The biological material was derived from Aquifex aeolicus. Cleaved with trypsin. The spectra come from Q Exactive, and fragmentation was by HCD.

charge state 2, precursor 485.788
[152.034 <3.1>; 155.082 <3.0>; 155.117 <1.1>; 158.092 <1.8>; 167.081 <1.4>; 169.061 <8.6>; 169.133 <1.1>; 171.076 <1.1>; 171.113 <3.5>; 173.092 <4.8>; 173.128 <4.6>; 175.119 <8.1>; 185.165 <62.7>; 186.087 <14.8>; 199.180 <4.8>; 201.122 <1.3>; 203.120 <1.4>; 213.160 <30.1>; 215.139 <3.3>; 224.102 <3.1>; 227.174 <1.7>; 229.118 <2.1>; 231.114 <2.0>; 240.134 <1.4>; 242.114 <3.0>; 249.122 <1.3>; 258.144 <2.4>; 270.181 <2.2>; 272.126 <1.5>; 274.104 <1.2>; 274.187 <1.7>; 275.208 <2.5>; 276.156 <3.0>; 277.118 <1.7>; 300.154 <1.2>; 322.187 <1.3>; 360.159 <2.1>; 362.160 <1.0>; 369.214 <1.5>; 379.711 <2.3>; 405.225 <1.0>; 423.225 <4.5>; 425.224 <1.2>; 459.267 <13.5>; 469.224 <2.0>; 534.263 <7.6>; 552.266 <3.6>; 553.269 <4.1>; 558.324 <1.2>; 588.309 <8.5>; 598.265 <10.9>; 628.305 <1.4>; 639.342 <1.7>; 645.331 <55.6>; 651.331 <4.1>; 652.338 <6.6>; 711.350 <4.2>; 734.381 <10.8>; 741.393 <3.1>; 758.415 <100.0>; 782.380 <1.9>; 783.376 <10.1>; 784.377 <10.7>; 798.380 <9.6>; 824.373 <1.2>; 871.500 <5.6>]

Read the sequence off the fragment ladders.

The precursor sits at m/z 485.788 with charge 2+, so the neutral mass is 969.561 Da.

The y ions, taken from the C-terminus, build up from water plus a proton (19.018):
y1 175.119: +156.101 = R
y2 274.187: +99.068 = V
y4 459.267: +185.080 = possibly A + N, or G + Q
y5 588.309: +129.042 = E
y6 645.331: +57.022 = G
y7 758.415: +113.084 = L/I
y8 871.500: +113.085 = L/I
Intact peptide (MH+) less the final y ion: 99.07 = V

Combined: VLLGE<185.080>VR. These steps give only the mass of each gap. Each L may be isoleucine.

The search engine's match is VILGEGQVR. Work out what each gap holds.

185.080 Da is GQ, whose residues add up to 185.080.
The whole peptide comes to 969.561 Da, against 969.561 measured.

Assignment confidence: 0.99
Assigned peaks: 175.119 is y1, 274.187 is y2, 459.267 is y4, 588.309 is y5, 645.331 is y6, 758.415 is y7, 379.711 is y7²⁺, 871.500 is y8, 213.160 is b2, 158.092 is y1-NH3, 628.305 is y6-NH3, 741.393 is y7-NH3, 185.165 is a2, 171.113 is internal LG, 186.087 is internal GQ, 199.180 is internal IL-CO, 227.174 is internal IL, 300.154 is internal LGE